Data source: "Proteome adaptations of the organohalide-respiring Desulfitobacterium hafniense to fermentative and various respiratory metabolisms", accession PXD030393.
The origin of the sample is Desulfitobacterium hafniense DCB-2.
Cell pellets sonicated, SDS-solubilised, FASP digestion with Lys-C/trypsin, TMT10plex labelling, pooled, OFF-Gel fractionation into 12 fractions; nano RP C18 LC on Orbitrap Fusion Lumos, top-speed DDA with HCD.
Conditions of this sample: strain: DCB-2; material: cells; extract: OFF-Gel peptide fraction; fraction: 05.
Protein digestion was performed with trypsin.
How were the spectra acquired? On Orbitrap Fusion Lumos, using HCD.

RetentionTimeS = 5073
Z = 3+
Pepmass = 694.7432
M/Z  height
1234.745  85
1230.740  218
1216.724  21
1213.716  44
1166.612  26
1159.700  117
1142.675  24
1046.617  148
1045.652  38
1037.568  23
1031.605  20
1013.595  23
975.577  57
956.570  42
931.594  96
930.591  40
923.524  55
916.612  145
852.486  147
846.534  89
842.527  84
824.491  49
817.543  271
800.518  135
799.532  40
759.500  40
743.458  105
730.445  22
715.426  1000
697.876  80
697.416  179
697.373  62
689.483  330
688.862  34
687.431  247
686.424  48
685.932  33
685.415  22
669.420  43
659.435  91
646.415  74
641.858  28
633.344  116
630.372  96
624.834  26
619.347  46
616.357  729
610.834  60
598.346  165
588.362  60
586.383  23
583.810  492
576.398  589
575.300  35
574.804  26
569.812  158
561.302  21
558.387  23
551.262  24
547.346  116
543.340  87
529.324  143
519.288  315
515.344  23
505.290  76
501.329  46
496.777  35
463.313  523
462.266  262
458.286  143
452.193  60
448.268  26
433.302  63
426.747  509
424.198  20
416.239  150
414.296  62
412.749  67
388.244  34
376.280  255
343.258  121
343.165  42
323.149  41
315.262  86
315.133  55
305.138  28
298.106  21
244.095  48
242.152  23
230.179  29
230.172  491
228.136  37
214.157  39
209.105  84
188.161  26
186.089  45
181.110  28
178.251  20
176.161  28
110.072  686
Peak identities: 110.072 -> imm H, 181.110 -> internal-HA-CO, 186.089 -> internal-AN, 209.105 -> internal-HA, 214.157 -> internal-QI-CO, 228.136 -> internal-VQ, 230.172 -> tag ion, 242.152 -> internal-QI, 244.095 -> internal-NE, 315.133 -> internal-ANE, 323.149 -> internal-HAN, 343.165 -> internal-NEV, 376.280 -> y1, 388.244 -> a2, 416.239 -> b2, 426.747 -> b6++, 452.193 -> internal-HANE, 462.266 -> b7++, 463.313 -> y2, 501.329 -> a3, 519.288 -> b8++, 529.324 -> b3, 558.387 -> y3-H2O, 574.804 -> b9-H2O++, 575.300 -> b9-NH3++, 576.398 -> y3, 583.810 -> b9++, 588.362 -> a4, 598.346 -> b4-H2O, 616.357 -> b4, 624.834 -> b10-NH3++, 633.344 -> b10++, 687.431 -> a5, 688.862 -> b11-NH3++, 689.483 -> y4, 697.373 -> b11++, 697.416 -> b5-H2O, 697.876 -> b11++ isotope, 715.426 -> b5, 799.532 -> y5-H2O, 800.518 -> y5-NH3, 817.543 -> y5, 824.491 -> a6, 852.486 -> b6, 916.612 -> y6, 923.524 -> b7, 1037.568 -> b8, 1045.652 -> y7, 1142.675 -> y8-NH3, 1159.700 -> y8, 1166.612 -> b9, 1213.716 -> y9-NH3, 1230.740 -> y9
Top candidate: [TMT6plex]-GEISVHANEVQILSK[TMT6plex]
ID confidence: very high
Mods: a TMT 6/10/11-plex tag on the N-terminus and a TMT 6/10/11-plex tag on K15
Calculated monoisotopic mass: 2081.1886 Da
Matched intensity: 78%
Cleavages seen: 13 of 14
Protein match: Lysine--tRNA ligase (lysS, B8FZE8)
Precursor neutral mass: 2081.208 Da